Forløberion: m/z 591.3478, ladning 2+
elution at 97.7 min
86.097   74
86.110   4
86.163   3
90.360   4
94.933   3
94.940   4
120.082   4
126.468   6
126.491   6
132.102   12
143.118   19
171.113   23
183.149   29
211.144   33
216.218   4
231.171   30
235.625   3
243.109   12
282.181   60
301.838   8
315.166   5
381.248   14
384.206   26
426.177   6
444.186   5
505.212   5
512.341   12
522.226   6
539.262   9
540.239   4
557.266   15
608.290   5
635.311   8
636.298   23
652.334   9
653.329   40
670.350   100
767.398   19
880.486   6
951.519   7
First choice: NQNSLLPIAVL - 0.99
Modified residues: none
Molecular formula: C53H92N14O16
Monoisotopic mass: 1180.6816 Da
Precursor mass error: -0.4 ppm
Intensity explained: 82%
Backbone bonds with an ion: 8 of 10
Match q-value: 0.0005
Taxon: Sordaria macrospora
Peptide ends: one end was not made by the enzyme
Matched peaks: 132.102 = y(1) +L; 231.171 = y(2) +V; 512.341 = y(5) +PIA; 243.109 = b(2) +NQ; 444.186 = b(4) +NS; 557.266 = b(5) +L; 670.350 = b(6) +L; 767.398 = b(7) +P; 880.486 = b(8) +I; 951.519 = b(9) +A; 426.177 = b(4)-H2O; 539.262 = b(5)-H2O; 540.239 = b(5)-NH3; 652.334 = b(6)-H2O; 653.329 = b(6)-NH3; 143.118 = internal AV-CO; 171.113 = internal AV; 183.149 = internal LP-CO; 211.144 = internal LP; 282.181 = internal PIA; 315.166 = internal NSL; 381.248 = internal PIAV; 86.097 = imm(L/I)

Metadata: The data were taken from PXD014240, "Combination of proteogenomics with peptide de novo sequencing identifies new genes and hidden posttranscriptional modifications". The origin of the sample is Sordaria macrospora. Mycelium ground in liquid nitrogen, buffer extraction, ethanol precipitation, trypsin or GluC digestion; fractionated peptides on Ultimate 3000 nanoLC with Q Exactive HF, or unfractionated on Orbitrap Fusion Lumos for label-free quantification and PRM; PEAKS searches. Conditions of this sample: strain: R19027 (wild type); genotype: wild type; genome: PRJNA391581; material: mycelium; time: 7 days; medium: BMM liquid medium; method: trypsin digestion, pH 8. Enzyme: trypsin.